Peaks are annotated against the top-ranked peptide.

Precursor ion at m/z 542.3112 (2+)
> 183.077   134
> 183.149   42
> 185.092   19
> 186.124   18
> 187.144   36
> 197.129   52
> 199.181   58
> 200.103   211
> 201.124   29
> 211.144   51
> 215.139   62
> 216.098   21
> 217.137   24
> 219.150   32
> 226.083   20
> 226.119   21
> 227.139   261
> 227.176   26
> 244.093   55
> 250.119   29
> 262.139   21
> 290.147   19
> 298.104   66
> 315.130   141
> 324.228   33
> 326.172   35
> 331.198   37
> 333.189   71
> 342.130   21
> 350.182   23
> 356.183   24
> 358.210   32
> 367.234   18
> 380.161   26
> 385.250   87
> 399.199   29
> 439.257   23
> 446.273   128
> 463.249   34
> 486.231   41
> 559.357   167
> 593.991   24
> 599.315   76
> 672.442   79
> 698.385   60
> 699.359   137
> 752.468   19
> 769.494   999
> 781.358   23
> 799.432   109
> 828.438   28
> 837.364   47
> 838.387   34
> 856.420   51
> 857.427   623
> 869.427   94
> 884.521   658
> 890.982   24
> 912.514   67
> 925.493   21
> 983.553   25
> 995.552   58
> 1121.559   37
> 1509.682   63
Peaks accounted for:
333.19: y3
446.27: y4
559.36: y5
672.44: y6
769.49: y7
385.25: y7²⁺
884.52: y8
200.10: b2
315.13: b3
752.47: y7-NH3
995.55: y9-NH3
183.08: b2-NH3
298.10: b3-NH3
183.15: int. PL-CO
199.18: int. LL-CO
211.14: int. PL
216.10: int. QD-CO
227.18: int. LL
244.09: int. QD
324.23: int. PLL
326.17: int. DPL
439.26: int. DPLL
Leading candidate: AQDPLLIASR - 0.99
Mods: none | Molecular formula: C47H82N14O15 | Calculated monoisotopic mass: 1082.6084 Da | Share of listed intensity explained: 56% | Backbone bonds with an ion: 6 of 9 | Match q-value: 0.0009 | Source protein: Retrograde regulation protein 2 (RTG2, P32608) | Residues: 349-358 | Organism: Saccharomyces cerevisiae | Observed mass: 1082.608 Da | Residues whose order the peaks leave open: A1-Q2, A8-R10

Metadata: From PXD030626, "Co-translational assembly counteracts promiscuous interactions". The biological source of the sample is Saccharomyces cerevisiae. Sample conditions: material: affinity pull-down eluate. Digestion protease: trypsin. The mass spectrometer used for acquisition was Orbitrap Fusion Lumos. Processing: isotope clusters collapsed and converted to charge 1; other peaks left as measured.